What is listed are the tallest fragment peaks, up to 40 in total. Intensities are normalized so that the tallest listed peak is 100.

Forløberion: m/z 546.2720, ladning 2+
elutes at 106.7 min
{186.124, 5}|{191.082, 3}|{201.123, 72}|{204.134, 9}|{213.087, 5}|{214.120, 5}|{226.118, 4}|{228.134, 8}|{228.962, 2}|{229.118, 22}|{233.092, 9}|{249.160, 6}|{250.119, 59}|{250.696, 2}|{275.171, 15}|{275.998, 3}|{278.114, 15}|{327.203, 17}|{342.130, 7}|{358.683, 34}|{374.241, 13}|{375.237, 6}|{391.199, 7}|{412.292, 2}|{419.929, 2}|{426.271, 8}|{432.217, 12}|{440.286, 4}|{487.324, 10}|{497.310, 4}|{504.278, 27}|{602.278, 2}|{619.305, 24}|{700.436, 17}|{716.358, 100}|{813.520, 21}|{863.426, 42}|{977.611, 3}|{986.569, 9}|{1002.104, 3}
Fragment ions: 716.358 (y6) | 201.123 (a2) | 863.426 (y7) | 358.683 (y6^2) | 504.278 (y4) | 619.305 (y5) | 229.118 (b2) | 432.217 (y7^2) | 342.130 (internal PDE) | 375.237 (y3) | 213.087 (internal PD) | 602.278 (y5-NH3)
Putative peptide: DIFPDEISR
ID confidence: near certain
Modifications: none; Monoisotopic mass: 1090.5295 Da; Error: -0.0 ppm; Intensity explained: 57%; Bond coverage: 5 of 8; From protein: Histidine--tRNA ligase (hisS, Q8KFT6); Residues: 12-20; Residues the ladder does not order: D1-I2, I7-R9
Probably co-isolated: NYINVIVAGK, 2+, precursor 545.82. Ions: 204.134 (y2) | 275.171 (y3) | 278.114 (b2) | 374.241 (y4) | 391.199 (b3) | 487.324 (y5) | 700.436 (y7) | 813.520 (y8)

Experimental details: The analysed material came from Chlorobaculum tepidum TLS. Proteins were cut into peptides with trypsin. Fragmentation method: HCD.